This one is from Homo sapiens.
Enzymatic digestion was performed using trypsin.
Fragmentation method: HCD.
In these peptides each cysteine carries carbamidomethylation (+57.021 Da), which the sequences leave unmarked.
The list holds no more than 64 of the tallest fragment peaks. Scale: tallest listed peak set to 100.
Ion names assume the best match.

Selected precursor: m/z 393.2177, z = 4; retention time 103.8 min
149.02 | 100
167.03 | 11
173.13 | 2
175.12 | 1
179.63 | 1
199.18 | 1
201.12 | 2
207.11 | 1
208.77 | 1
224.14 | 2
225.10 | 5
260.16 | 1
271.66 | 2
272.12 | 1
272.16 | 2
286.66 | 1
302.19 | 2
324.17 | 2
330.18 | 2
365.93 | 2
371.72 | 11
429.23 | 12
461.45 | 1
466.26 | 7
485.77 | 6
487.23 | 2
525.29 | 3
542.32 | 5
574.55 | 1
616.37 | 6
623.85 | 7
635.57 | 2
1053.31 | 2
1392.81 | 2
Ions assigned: y1 +R 175.12 | y4 +PNR 542.32 | y4^2 271.66 | y6^2 +SL 371.72 | y7^2 +N[Deamidated] 429.23 | y8^2 +I 485.77 | y10^2 +YI 623.85 | b3 +VSH 324.17 | b4 +Y 487.23
Proposed sequence: VSHYIIN[Deamidated]SLPNRR
Probability: 99%
Mods: deamidation on N7; Elemental formula: C69H112N22O20; Backbone bonds with an ion: 7 of 12; Source protein: Crk-like protein (CRKL, P46109); Taxon: Homo sapiens; Precursor neutral mass: 1568.842 Da; Order not shown by the fragments: V1-H3, S8-L9, P10-R12